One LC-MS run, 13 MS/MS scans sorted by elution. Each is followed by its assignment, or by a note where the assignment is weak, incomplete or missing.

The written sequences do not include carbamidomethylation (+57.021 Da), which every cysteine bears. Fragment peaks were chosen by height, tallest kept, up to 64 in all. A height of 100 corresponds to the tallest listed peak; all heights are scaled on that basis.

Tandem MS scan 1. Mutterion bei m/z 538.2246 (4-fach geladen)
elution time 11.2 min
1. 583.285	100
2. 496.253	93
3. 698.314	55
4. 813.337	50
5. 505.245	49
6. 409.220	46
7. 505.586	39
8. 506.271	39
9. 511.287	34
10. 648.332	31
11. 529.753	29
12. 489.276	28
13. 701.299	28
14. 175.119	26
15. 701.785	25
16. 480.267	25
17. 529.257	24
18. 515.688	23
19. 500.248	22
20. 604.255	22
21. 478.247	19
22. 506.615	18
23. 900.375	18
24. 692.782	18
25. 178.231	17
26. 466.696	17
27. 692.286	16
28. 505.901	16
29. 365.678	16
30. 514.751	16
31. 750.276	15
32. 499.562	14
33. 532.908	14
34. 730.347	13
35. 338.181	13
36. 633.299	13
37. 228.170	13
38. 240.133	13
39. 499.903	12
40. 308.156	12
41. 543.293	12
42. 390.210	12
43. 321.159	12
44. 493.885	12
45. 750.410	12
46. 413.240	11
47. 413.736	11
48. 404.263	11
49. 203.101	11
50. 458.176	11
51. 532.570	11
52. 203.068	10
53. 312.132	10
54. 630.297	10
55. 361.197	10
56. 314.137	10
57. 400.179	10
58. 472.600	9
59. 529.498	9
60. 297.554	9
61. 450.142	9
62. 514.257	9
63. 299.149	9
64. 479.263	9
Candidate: SSHCDS[Phospho]PPRSQTPQDTNR (confidence 0.75); or SSHCDSPPRSQT[Phospho]PQDTNR (confidence 0.10); or other (confidence 0.15)
Positional isomers that this scan does not fully resolve.
Observed mass: 2148.869 Da
Ions assigned under the best match: 505.245 -> y4, 175.119 -> y1, 365.678 -> y6²⁺, 514.751 -> y9-H2O²⁺, 750.276 -> b13-H2O²⁺, 730.347 -> y6, 633.299 -> y5, 390.210 -> y3, 312.132 -> b3

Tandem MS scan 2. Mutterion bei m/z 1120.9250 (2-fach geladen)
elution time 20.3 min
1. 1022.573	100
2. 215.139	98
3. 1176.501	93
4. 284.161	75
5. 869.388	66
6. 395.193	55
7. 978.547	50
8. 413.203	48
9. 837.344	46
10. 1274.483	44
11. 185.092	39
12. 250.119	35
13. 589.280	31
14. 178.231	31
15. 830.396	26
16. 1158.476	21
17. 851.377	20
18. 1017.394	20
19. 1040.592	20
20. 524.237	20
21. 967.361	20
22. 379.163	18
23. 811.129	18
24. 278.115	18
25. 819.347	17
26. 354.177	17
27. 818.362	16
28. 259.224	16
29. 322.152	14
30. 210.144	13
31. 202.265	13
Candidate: AAQS[Phospho]PQQHSSGDPTEEES[Phospho]PV (confidence 0.80); or other (confidence 0.20)
Observed mass: 2239.835 Da
Ions assigned: 215.139 -> y2, 1176.501 -> b12-H3PO4, 284.161 -> y3-H3PO4, 869.388 -> y8-H3PO4, 413.203 -> y4-H3PO4, 1274.483 -> b12, 830.396 -> b8-H3PO4, 967.361 -> y8, 354.177 -> internal PQQ

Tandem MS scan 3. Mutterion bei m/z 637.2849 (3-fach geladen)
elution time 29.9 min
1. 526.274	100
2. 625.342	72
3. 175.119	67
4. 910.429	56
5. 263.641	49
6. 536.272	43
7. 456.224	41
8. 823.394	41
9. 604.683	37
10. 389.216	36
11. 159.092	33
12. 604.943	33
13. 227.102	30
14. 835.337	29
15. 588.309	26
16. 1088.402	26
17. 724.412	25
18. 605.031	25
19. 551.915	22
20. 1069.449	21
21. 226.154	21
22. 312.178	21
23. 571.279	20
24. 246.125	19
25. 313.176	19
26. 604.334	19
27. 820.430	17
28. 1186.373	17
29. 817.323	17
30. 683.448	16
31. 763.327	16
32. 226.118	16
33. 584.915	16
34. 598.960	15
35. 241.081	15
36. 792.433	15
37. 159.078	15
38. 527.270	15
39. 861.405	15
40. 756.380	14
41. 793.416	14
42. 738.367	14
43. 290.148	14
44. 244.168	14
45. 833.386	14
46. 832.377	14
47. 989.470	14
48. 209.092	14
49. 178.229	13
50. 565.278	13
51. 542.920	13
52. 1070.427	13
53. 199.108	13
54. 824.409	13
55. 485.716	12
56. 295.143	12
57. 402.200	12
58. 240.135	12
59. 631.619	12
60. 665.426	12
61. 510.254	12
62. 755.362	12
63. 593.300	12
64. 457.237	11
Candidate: RTES[Phospho]PTTFSWTSHHR (confidence 0.90); or RT[Phospho]ESPTTFSWTSHHR (confidence 0.05)
Positional isomers that this scan does not fully resolve.
Observed mass: 1908.833 Da
Ions assigned under the best match: 175.119 -> y1, 910.429 -> y7, 536.272 -> y4, 456.224 -> b4-H3PO4, 823.394 -> y6, 159.092 -> immonium W, 835.337 -> b7-H2O, 312.178 -> y2, 989.470 -> b9-H3PO4, 1070.427 -> b9-NH3, 755.362 -> b7-H3PO4

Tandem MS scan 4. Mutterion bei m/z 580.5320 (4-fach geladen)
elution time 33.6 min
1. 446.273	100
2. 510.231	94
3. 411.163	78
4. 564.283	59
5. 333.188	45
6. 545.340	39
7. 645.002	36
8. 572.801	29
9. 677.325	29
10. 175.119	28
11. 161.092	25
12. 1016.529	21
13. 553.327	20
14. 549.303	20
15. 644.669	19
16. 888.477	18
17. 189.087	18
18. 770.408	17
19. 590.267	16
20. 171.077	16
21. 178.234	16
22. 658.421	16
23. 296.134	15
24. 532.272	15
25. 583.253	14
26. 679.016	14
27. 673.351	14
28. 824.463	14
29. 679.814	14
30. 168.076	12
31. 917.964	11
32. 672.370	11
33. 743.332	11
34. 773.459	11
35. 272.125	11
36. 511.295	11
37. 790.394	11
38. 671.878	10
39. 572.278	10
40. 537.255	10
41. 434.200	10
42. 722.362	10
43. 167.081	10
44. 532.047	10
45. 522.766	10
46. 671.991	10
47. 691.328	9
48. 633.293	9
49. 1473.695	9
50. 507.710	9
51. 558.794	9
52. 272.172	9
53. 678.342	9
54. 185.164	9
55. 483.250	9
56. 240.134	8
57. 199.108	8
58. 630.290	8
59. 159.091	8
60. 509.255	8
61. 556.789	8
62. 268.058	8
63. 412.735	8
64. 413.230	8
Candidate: TSTPTGHGAS[Phospho]PTKQDDLVISAR (confidence 0.95)
Observed mass: 2318.099 Da
Ions assigned: 446.273 -> y4, 333.188 -> y3, 545.340 -> y5, 677.325 -> y19³⁺, 175.119 -> y1, 161.092 -> a2, 1016.529 -> y9, 888.477 -> y8, 189.087 -> b2, 770.408 -> y15-H3PO4²⁺, 171.077 -> b2-H2O, 658.421 -> y6, 296.134 -> internal TGH, 917.964 -> y18-H3PO4²⁺, 773.459 -> y7, 272.125 -> b3-H2O, 671.878 -> y12²⁺

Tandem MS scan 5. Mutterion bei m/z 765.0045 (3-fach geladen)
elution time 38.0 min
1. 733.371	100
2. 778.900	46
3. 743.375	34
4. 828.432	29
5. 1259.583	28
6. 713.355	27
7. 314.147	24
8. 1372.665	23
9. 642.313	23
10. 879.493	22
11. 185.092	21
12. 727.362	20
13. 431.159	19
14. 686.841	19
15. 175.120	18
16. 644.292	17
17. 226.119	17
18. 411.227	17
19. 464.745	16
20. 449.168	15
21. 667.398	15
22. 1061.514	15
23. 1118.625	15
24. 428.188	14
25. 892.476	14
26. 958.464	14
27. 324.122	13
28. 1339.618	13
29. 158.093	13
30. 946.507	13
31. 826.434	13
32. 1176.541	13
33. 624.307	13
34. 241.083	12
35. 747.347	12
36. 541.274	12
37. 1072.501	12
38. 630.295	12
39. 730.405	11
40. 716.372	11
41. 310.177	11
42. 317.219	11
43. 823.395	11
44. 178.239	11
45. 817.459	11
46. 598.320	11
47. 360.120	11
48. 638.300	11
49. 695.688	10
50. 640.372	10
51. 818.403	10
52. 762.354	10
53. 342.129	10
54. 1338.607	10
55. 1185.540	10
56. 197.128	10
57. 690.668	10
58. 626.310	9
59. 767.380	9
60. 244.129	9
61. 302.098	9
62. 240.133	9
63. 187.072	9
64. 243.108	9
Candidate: NAQNINPSSS[Phospho]QNSQNFATYK (confidence 0.30); or NAQNINPSS[Phospho]SQNSQNFATYK (confidence 0.30); or NAQNINPS[Phospho]SSQNSQNFATYK (confidence 0.30)
Positional isomers that this scan does not fully resolve.
Observed mass: 2291.992 Da
Ions assigned under the best match: 743.375 -> y6, 314.147 -> b3, 411.227 -> y3, 428.188 -> b4, 958.464 -> y8, 158.093 -> a2, 541.274 -> b5, 1072.501 -> y9, 310.177 -> y2

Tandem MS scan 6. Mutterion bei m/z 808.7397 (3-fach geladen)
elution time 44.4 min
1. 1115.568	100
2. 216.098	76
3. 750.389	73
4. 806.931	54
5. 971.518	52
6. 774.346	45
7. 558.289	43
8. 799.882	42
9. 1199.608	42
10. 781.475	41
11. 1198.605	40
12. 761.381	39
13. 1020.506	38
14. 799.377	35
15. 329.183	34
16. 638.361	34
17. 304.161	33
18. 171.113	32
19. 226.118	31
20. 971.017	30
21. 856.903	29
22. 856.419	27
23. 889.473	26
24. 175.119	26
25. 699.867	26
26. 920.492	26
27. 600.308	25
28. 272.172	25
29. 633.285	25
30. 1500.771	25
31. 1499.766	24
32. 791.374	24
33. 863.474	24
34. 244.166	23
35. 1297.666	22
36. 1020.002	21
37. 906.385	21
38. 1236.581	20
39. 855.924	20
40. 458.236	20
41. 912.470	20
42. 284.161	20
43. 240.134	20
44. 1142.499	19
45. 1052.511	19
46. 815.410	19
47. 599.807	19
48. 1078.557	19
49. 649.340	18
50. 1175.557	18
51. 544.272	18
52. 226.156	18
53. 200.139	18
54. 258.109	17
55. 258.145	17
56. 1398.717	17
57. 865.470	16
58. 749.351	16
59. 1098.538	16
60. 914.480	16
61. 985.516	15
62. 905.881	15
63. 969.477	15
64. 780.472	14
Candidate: GISQTNLITTVT[Phospho]PEKKAEEER (confidence 0.99)
Observed mass: 2423.197 Da
Ions assigned: 1115.568 -> y9, 216.098 -> internal SQ, 750.389 -> y13-H3PO4²⁺, 806.931 -> y14-H3PO4²⁺, 971.518 -> y17-H3PO4²⁺ isotope, 558.289 -> y9²⁺, 799.882 -> y13²⁺ isotope, 1199.608 -> y10-H3PO4 isotope, 1198.605 -> y10-H3PO4, 761.381 -> y6, 1020.506 -> y17²⁺ isotope, 799.377 -> y13²⁺, 329.183 -> internal ISQ, 304.161 -> y2, 171.113 -> b2, 971.017 -> y17-H3PO4²⁺, 856.419 -> y14²⁺ isotope, 889.473 -> y7, 175.119 -> y1, 699.867 -> y12-H3PO4²⁺, 920.492 -> y16-H3PO4²⁺, 600.308 -> y10-H3PO4²⁺ isotope, 633.285 -> y5, 1500.771 -> y13-H3PO4 isotope, 1499.766 -> y13-H3PO4, 863.474 -> y15-H3PO4²⁺, 1297.666 -> y11-H3PO4, 1020.002 -> y17²⁺, 855.924 -> y14²⁺, 912.470 -> y15²⁺, 240.134 -> b3-H2O, 1052.511 -> b19-NH3²⁺, 599.807 -> y10-H3PO4²⁺, 1078.557 -> y19-H3PO4²⁺, 649.340 -> y11-H3PO4²⁺, 200.139 -> internal KA, 258.145 -> b3, 1398.717 -> y12-H3PO4, 1098.538 -> y9-NH3, 969.477 -> y16²⁺

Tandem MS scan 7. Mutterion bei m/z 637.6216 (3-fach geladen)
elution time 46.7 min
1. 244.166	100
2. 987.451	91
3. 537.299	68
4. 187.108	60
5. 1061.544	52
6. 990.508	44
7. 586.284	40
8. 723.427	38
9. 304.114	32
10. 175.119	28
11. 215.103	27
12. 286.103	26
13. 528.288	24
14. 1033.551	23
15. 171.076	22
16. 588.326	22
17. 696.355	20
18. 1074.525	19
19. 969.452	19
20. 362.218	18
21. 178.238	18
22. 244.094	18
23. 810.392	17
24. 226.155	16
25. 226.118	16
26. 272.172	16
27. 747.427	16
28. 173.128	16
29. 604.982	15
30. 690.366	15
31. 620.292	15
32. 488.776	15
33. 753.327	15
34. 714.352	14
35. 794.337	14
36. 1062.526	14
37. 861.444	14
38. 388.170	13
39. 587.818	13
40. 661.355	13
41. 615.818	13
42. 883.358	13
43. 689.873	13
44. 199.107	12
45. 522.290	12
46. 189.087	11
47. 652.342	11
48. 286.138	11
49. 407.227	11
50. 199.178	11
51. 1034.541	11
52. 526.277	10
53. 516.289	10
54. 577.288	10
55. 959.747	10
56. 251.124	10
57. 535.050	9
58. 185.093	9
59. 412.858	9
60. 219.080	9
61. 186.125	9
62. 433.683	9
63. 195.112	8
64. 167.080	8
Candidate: STDMGFTPPSS[Phospho]PPTRPR (confidence 0.80); or STDMGFTPPS[Phospho]SPPTRPR (confidence 0.20)
Positional isomers that this scan does not fully resolve.
Observed mass: 1909.843 Da
Ions assigned under the best match: 537.299 -> y10-H3PO4²⁺, 586.284 -> y10²⁺, 723.427 -> y6, 304.114 -> b3, 175.119 -> y1, 286.103 -> b3-H2O, 171.076 -> b2-H2O, 362.218 -> y6²⁺, 272.172 -> y2, 488.776 -> y9-H3PO4²⁺, 587.818 -> y11-H3PO4²⁺, 661.355 -> y12-H3PO4²⁺, 689.873 -> y13-H3PO4²⁺, 189.087 -> b2

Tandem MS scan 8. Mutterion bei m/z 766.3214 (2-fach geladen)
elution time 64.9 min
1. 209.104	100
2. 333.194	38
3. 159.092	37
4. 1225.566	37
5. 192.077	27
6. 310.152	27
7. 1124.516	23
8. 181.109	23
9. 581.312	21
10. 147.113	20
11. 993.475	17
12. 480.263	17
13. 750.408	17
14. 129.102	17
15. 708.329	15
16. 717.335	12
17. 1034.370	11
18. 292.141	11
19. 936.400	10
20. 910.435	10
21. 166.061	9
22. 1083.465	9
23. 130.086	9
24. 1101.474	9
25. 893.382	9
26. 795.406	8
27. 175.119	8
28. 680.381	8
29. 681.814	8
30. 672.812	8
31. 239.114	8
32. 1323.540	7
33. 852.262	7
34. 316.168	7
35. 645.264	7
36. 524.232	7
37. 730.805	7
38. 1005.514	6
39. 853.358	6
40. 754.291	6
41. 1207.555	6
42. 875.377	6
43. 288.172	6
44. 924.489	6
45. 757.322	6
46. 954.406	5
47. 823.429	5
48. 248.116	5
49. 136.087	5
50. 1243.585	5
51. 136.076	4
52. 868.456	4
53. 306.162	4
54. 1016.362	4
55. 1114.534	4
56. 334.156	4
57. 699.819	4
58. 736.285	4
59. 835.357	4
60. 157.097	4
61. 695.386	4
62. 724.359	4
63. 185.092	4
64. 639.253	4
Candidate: AHTMT[Phospho]DDVTFWK (confidence 0.99)
Observed mass: 1530.628 Da
Ions assigned: 209.104 -> b2, 333.194 -> y2, 159.092 -> immonium W, 1225.566 -> y10-H3PO4, 310.152 -> b3, 1124.516 -> y9-H3PO4, 181.109 -> a2, 581.312 -> y4, 147.113 -> y1, 993.475 -> y8-H3PO4, 480.263 -> y3, 129.102 -> y1-H2O, 717.335 -> precursor-H3PO4²⁺, 1034.370 -> b9-H2O, 292.141 -> b3-H2O, 910.435 -> y7, 130.086 -> y1-NH3, 1101.474 -> b10-H3PO4, 795.406 -> y6, 680.381 -> y5, 681.814 -> y11-H3PO4²⁺, 239.114 -> internal HT, 1323.540 -> y10, 852.262 -> b7, 316.168 -> y2-NH3, 524.232 -> b5-H3PO4, 730.805 -> y11²⁺, 853.358 -> b8-H3PO4, 754.291 -> b7-H3PO4, 757.322 -> precursor-H2O²⁺, 954.406 -> b9-H3PO4, 306.162 -> internal FW-CO, 334.156 -> internal FW, 639.253 -> b6-H3PO4

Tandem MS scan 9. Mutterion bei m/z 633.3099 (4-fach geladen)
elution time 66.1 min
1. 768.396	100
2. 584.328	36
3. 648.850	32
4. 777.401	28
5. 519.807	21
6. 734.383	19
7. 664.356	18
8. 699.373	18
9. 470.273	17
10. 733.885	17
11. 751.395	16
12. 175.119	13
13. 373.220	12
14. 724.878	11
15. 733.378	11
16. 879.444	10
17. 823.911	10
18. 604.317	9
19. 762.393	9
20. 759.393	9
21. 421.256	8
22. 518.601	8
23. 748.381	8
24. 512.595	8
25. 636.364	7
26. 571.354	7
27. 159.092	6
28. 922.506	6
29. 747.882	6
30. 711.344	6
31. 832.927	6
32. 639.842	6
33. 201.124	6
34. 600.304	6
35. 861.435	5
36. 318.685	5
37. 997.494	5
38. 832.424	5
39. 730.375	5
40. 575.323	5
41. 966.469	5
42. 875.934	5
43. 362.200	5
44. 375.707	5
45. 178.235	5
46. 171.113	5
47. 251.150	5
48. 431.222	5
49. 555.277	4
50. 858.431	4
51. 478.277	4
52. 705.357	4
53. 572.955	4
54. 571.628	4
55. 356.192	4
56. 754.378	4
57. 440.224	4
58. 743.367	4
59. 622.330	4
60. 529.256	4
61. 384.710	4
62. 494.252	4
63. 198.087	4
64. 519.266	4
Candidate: GLLHGWSQSS[Phospho]TEEVPRDVVPTR (confidence 0.90); or GLLHGWSQS[Phospho]STEEVPRDVVPTR (confidence 0.05)
Positional isomers that this scan does not fully resolve.
Observed mass: 2529.210 Da
Ions assigned under the best match: 584.328 -> y10²⁺, 648.850 -> y11²⁺, 777.401 -> y14-H3PO4²⁺, 519.807 -> y9²⁺, 734.383 -> y13-H3PO4²⁺ isotope, 664.356 -> b6, 699.373 -> y12²⁺, 470.273 -> y8²⁺, 733.885 -> y13-H3PO4²⁺, 751.395 -> b7, 175.119 -> y1, 373.220 -> y3, 733.378 -> b7-H2O, 879.444 -> b8, 421.256 -> b4, 636.364 -> a6, 571.354 -> y5, 159.092 -> immonium W, 922.506 -> y8-NH3, 639.842 -> y11-H2O²⁺, 861.435 -> b8-H2O, 575.323 -> y10-H2O²⁺, 966.469 -> b9, 171.113 -> b2, 251.150 -> internal LH, 431.222 -> b8-H2O²⁺, 478.277 -> b5, 356.192 -> y3-NH3, 440.224 -> b8²⁺, 494.252 -> internal LHGW

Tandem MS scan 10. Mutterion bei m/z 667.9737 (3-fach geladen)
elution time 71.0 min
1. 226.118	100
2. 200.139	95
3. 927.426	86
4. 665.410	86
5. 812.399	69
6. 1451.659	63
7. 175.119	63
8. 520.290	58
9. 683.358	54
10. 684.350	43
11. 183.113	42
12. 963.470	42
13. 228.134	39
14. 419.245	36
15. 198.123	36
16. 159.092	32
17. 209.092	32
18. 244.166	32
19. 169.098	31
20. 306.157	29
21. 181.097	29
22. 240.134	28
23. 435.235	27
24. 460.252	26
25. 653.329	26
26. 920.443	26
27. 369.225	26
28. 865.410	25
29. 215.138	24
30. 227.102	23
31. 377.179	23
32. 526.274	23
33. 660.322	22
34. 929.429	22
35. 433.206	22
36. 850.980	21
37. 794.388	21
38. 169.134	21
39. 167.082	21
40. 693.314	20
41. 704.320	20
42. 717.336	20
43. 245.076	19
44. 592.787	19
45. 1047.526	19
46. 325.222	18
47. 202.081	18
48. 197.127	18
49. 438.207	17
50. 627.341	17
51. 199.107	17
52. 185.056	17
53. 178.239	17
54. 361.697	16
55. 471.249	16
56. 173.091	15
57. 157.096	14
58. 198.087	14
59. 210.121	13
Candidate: QVPQPSSAS[Phospho]LDEYTLMR (confidence 0.35); or QVPQPSS[Phospho]ASLDEYTLMR (confidence 0.30); or QVPQPS[Phospho]SASLDEYTLMR (confidence 0.30)
Positional isomers that this scan does not fully resolve.
Observed mass: 2000.899 Da
Ions assigned under the best match: 200.139 -> a2, 927.426 -> y7, 812.399 -> y6, 175.119 -> y1, 520.290 -> y4, 683.358 -> y5, 228.134 -> b2, 419.245 -> y3, 306.157 -> y2, 435.235 -> b4-H2O, 794.388 -> y6-H2O, 210.121 -> b2-H2O

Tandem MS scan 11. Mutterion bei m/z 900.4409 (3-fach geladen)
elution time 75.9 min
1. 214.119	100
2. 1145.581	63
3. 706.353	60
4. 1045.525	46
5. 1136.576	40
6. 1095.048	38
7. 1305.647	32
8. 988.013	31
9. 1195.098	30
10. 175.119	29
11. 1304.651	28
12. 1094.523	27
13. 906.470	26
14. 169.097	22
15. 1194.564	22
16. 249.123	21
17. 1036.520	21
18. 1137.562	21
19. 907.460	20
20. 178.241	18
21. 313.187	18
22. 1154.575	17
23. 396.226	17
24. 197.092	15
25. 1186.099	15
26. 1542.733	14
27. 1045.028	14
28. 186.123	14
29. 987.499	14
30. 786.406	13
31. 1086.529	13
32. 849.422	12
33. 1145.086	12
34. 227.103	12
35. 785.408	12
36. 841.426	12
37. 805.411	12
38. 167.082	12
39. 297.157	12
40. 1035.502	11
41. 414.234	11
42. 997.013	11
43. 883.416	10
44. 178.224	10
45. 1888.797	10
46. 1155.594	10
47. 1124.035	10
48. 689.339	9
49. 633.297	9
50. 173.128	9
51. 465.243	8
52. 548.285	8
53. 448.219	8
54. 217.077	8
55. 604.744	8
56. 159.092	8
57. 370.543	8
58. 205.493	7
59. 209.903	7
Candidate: VNVTVDYIRPAS[Phospho]PATETVPAFSER (confidence 0.99)
Observed mass: 2698.301 Da
Ions assigned: 214.119 -> b2, 706.353 -> y6, 1305.647 -> y12 isotope, 175.119 -> y1, 1304.651 -> y12, 906.470 -> y8, 313.187 -> b3, 396.226 -> b4-H2O, 197.092 -> b2-NH3, 1045.028 -> y19-H3PO4²⁺, 186.123 -> a2, 987.499 -> y18-H3PO4²⁺, 1145.086 -> y21-H3PO4²⁺, 805.411 -> y7, 1035.502 -> y9, 414.234 -> b4, 997.013 -> b19-H3PO4²⁺, 548.285 -> internal DYIR

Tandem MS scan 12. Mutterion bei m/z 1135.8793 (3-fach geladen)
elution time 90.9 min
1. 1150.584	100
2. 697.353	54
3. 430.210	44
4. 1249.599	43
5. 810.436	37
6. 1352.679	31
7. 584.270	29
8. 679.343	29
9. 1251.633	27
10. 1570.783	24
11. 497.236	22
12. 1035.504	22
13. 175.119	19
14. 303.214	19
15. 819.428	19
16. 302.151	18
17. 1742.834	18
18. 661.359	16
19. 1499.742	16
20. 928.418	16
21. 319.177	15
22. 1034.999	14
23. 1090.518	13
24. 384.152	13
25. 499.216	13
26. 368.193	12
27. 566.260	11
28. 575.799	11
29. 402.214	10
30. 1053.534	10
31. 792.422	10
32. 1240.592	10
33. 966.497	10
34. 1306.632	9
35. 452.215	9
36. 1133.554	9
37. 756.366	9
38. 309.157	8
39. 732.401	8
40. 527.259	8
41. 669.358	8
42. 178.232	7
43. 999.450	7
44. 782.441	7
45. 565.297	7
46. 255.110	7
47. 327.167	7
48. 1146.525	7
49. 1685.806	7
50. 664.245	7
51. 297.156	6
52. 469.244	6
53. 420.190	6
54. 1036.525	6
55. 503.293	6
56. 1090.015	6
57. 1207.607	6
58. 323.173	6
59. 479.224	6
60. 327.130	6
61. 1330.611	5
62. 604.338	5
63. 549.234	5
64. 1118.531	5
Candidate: LGGS[Phospho]AESLIPGFQPTQGDAFTTPSFSAGTAEKR (confidence 0.60); or LGGSAES[Phospho]LIPGFQPTQGDAFTTPSFSAGTAEKR (confidence 0.35)
Positional isomers that this scan does not fully resolve.
Observed mass: 3404.616 Da
Ions assigned under the best match: 1150.584 -> y11, 697.353 -> b8-H3PO4, 430.210 -> internal PGFQ, 1249.599 -> y24²⁺, 810.436 -> b9-H3PO4, 1352.679 -> y13, 584.270 -> b7-H3PO4, 1251.633 -> y12, 1570.783 -> y15, 497.236 -> b6-H3PO4, 1035.504 -> y20²⁺ isotope, 175.119 -> y1, 303.214 -> y2, 819.428 -> y8, 302.151 -> internal PGF, 1742.834 -> y17, 661.359 -> y6, 1499.742 -> y14, 1034.999 -> y20²⁺, 1090.518 -> y21-NH3²⁺, 499.216 -> internal PTQGD, 368.193 -> b5-H3PO4, 575.799 -> y11²⁺, 1053.534 -> y10, 1240.592 -> y24-H2O²⁺, 966.497 -> y9, 1133.554 -> y11-NH3, 309.157 -> internal QPT-H2O, 732.401 -> y7, 527.259 -> internal PGFQP, 327.167 -> internal QPT, 1685.806 -> y16, 297.156 -> b4-H3PO4, 503.293 -> y4, 1090.015 -> y21-H2O²⁺, 604.338 -> y5

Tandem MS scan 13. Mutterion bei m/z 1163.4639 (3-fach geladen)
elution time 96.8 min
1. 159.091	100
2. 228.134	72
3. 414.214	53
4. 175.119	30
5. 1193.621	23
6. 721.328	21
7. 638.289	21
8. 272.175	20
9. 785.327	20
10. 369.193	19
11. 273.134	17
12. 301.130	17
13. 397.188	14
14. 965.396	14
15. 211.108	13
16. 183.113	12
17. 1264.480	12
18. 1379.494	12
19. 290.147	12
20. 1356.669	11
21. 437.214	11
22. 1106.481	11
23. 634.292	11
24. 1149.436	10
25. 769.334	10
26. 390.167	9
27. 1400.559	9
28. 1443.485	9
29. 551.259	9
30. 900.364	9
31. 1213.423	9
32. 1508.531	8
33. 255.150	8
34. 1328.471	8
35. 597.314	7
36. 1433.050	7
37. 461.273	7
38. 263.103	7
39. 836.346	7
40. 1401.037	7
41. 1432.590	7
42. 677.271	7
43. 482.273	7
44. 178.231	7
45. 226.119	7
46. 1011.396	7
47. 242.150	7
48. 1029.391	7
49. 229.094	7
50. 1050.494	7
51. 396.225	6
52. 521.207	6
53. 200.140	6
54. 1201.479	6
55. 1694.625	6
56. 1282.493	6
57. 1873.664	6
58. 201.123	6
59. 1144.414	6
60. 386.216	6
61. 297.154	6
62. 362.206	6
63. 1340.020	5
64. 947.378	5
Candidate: LNWLSVDFNNWKDWEDDS[Phospho]DEDM[Oxidation]SNFDR (confidence 0.99)
Observed mass: 3487.370 Da
Ions assigned: 159.091 -> immonium W, 228.134 -> b2, 414.214 -> b3, 175.119 -> y1, 721.328 -> y6-CH4SO, 638.289 -> y5, 785.327 -> y6, 273.134 -> internal NW-CO, 301.130 -> internal NW, 397.188 -> b3-NH3, 965.396 -> y8-CH4SO, 211.108 -> b2-NH3, 183.113 -> internal LS-H2O, 1379.494 -> y21-H2O²⁺, 290.147 -> y2, 437.214 -> y3, 1443.485 -> y12-H3PO4, 551.259 -> y4, 900.364 -> y7, 1213.423 -> y10-H3PO4, 1328.471 -> y11-H3PO4, 597.314 -> b5-NH3, 263.103 -> internal DF, 1011.396 -> y8-H2O, 1029.391 -> y8, 229.094 -> internal NN, 200.140 -> a2, 1873.664 -> y15-H3PO4, 201.123 -> internal LS, 1144.414 -> y9, 386.216 -> a3

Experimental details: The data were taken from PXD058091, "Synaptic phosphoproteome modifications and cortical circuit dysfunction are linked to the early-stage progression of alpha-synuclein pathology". The material is from Mus musculus. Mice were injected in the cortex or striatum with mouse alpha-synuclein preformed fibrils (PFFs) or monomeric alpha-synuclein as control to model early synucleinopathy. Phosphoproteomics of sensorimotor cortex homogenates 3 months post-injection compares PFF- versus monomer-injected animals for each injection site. Digest: trypsin. Mass spectrometer Orbitrap Fusion Lumos, fragmentation HCD.